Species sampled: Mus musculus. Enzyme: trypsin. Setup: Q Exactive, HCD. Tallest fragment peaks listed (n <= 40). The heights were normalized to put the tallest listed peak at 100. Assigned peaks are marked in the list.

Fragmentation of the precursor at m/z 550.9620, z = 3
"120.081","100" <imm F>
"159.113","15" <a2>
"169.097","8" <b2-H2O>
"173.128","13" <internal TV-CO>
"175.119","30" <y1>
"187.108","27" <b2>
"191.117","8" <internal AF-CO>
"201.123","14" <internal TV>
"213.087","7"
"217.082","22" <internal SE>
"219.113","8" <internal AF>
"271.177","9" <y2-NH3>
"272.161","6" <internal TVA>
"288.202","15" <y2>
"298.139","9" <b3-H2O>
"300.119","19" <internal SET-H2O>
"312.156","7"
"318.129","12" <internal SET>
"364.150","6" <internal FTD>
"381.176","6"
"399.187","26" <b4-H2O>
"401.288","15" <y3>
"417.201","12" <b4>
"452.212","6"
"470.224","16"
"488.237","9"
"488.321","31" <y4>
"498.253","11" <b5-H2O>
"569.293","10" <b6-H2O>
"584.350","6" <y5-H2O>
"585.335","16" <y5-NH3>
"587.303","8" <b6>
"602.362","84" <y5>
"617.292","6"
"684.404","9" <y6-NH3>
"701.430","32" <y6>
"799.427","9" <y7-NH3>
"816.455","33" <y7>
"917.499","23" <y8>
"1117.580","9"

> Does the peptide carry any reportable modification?
No, there is none to report.

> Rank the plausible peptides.
VSETVAFTDVNSILR
Assignment confidence: 99%
Competing matches: none in contention

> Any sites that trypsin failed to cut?
Count: 0.